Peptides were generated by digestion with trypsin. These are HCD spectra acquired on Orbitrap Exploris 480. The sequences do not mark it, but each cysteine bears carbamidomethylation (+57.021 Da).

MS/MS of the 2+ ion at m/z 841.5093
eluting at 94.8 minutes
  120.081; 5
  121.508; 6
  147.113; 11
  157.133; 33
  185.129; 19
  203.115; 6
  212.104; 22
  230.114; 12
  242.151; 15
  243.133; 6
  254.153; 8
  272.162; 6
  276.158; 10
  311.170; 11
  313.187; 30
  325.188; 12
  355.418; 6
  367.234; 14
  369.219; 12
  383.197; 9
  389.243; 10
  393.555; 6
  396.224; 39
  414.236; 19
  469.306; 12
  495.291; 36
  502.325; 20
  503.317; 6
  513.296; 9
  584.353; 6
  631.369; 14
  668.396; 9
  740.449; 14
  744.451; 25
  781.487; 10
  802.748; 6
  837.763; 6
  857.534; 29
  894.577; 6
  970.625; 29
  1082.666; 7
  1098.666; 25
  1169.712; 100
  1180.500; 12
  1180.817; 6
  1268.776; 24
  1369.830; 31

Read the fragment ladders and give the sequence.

Charge 2+ and m/z 841.5093 put the neutral mass of the precursor at 1681.004 Da.

We read the y series from the C-terminus, starting from water plus a proton (19.018):
y1 147.113: +128.095 = K
y2 276.158: +129.045 = E
y3 389.243: +113.085 = L/I
y4 502.325: +113.082 = L/I
y5 631.369: +129.044 = E
y6 744.451: +113.082 = L/I
y7 857.534: +113.083 = L/I
y8 970.625: +113.091 = L/I
y9 1098.666: +128.041 = Q
y10 1169.712: +71.046 = A
y11 1268.776: +99.064 = V
y12 1369.830: +101.054 = T
Going from the last y ion to the whole peptide (MH+): 312.18 = unidentified residues

The b ions, taken from the N-terminus, build up from a proton (1.007):
b2 185.129: +184.122 = a gap that could be A + L/I
b3 313.187: +128.058 = Q
b4 414.236: +101.049 = T
b5 513.296: +99.060 = V

Result: [gap 184.122]QTVAQLLLELLEK, incomplete where a mass is shown. Leu and Ile weigh the same, so both are written L.

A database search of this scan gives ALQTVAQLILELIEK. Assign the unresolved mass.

184.122: AL, 184.121 by calculation
Peptide mass: 1681.003 Da (calculated).

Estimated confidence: confident
Assigned peaks: 147.113 y1, 157.133 a2, 185.129 b2, 212.104 internal QT-H2O, 230.114 internal QT, 242.151 internal LQ, 243.133 internal LE, 272.162 internal TVA, 276.158 y2, 313.187 b3, 389.243 y3, 396.224 b4-H2O, 414.236 b4, 469.306 internal LILE, 495.291 b5-H2O, 502.325 y4, 513.296 b5, 631.369 y5, 740.449 y13-H2O²⁺, 744.451 y6, 857.534 y7, 970.625 y8, 1098.666 y9, 1169.712 y10, 1268.776 y11, 1369.830 y12